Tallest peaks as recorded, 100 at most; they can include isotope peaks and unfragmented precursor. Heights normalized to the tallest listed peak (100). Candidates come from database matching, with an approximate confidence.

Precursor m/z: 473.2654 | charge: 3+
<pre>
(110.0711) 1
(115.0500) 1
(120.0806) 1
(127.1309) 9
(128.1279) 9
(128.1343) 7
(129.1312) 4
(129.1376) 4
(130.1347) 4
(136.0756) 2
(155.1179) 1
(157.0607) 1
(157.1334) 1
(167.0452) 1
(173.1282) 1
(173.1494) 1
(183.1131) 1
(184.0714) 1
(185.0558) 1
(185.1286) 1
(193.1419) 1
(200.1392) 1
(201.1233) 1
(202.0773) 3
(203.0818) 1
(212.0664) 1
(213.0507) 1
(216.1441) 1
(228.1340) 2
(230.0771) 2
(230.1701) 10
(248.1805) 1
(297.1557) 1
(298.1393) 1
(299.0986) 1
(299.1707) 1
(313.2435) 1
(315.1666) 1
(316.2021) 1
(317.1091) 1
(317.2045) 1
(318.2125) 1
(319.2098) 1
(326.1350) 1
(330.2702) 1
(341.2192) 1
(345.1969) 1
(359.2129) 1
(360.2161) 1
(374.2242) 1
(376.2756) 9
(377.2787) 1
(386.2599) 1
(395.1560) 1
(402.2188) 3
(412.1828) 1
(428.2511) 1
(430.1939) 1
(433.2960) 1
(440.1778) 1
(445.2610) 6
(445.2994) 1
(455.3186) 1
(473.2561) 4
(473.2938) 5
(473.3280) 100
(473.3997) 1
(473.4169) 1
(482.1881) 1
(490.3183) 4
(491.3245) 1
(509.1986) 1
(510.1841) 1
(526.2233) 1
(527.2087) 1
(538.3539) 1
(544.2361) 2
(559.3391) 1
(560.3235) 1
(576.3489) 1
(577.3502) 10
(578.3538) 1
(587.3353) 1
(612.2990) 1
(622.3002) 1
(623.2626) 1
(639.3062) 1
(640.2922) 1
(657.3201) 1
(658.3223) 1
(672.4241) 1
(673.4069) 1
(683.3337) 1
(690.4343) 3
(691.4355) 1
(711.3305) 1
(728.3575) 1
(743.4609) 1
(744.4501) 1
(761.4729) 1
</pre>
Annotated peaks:
376.2756: y(1) +K[TMT6plex]
490.3183: y(2) +N
577.3502: y(3) +S
690.4343: y(4) +L
761.4729: y(5) +A
230.0771: b(2) +ND
317.1091: b(3) +S
430.1939: b(4) +L
544.2361: b(5) +N
657.3201: b(6) +L
728.3575: b(7) +A
559.3391: y(3)-H2O
560.3235: y(3)-NH3
672.4241: y(4)-H2O
673.4069: y(4)-NH3
743.4609: y(5)-H2O
744.4501: y(5)-NH3
212.0664: b(2)-H2O
213.0507: b(2)-NH3
299.0986: b(3)-H2O
412.1828: b(4)-H2O
526.2233: b(5)-H2O
527.2087: b(5)-NH3
639.3062: b(6)-H2O
640.2922: b(6)-NH3
711.3305: b(7)-NH3
157.1334: int. LA-CO
173.1282: int. SL-CO
183.1131: int. SL-H2O
185.1286: int. LA
200.1392: int. LN-CO
201.1233: int. SL
228.1340: int. LN
297.1557: int. SLN-H2O
299.1707: int. NLA
315.1666: int. SLN
341.2192: int. LNL
428.2511: int. SLNL
230.1701: cleaved tag
127.1309: tag reporter
128.1279: tag reporter
128.1343: tag reporter
129.1312: tag reporter
129.1376: tag reporter
130.1347: tag reporter
377.2787: y(1) 13C
491.3245: y(2) 13C
578.3538: y(3) 13C
658.3223: b(6) 13C
691.4355: y(4) 13C
Best match: NDSLNLALSNK[TMT6plex]
How sure: near certain
Calculated mass: 1416.7775 Da
Precursor error: -2.2 ppm
Intensity explained: 41%
Cleavages seen: 9 of 10
Order not shown by the fragments: N1-D2

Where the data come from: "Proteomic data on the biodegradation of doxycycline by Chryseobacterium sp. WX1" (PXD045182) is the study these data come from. Derived from Chryseobacterium sp. P567. Recorded for this sample: strain: WX1; material: cells; time: 24 h; medium: doxycycline degradation medium. The digesting enzyme was trypsin. Run on Orbitrap Exploris 480, fragmented with HCD.